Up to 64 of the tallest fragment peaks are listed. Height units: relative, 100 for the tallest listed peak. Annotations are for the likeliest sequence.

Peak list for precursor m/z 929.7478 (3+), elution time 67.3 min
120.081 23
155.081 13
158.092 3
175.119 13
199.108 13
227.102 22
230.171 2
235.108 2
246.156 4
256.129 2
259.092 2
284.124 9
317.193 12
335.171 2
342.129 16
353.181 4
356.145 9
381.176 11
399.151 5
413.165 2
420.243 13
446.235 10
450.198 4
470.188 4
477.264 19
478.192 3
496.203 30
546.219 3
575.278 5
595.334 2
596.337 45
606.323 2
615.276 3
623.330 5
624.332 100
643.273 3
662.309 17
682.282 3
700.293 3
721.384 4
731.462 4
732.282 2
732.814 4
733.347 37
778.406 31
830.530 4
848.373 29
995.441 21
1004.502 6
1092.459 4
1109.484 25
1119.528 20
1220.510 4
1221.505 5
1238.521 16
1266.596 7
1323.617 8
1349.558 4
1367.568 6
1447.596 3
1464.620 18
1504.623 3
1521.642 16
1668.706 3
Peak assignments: 120.081 imm F, 155.081 internal PG, 158.092 y1-NH3, 175.119 y1, 199.108 internal PE-CO, 227.102 internal PE, 246.156 y2, 259.092 internal EE, 284.124 internal GPE, 317.193 y3, 342.129 internal PED, 356.145 internal PEE, 381.176 internal PGPE, 399.151 internal GPED, 413.165 internal GPEE, 420.243 b1, 446.235 y4, 470.188 internal PEEN, 477.264 b2, 496.203 internal PGPED, 546.219 internal PEDFG, 575.278 y5, 596.337 a3, 606.323 b3-H2O, 624.332 b3, 643.273 internal PGPEDF, 662.309 y6, 721.384 b4, 732.282 internal PEENFD, 732.814 y13++, 733.347 y7, 778.406 b5, 848.373 y8, 995.441 y9, 1004.502 b7, 1092.459 y10-NH3, 1109.484 y10, 1119.528 b8, 1220.510 y11-H2O, 1221.505 y11-NH3, 1238.521 y11, 1266.596 b9, 1323.617 b10, 1349.558 y12-H2O, 1367.568 y12, 1447.596 y13-NH3, 1464.620 y13, 1504.623 y14-NH3, 1521.642 y14, 1668.706 y15
First choice: (tmtpro)-DGFPGPEDFGPEENFDASEEAAR
ID confidence: secure
PTMs: a TMTpro tag on the N-terminus
Monoisotopic mass: 2786.2268 Da
Precursor mass error: -1.9 ppm
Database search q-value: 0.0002
Protein match: pre-mRNA 3' end processing protein WDR33 (WDR33, Q9C0J8)
Observed mass: 2786.222 Da
Stretches of unproven order: P6-E7

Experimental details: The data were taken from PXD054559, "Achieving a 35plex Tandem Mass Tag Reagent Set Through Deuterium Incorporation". Derived from Homo sapiens. The sample: material: cells. The protease used was trypsin. MS2 fragmentation method: HCD.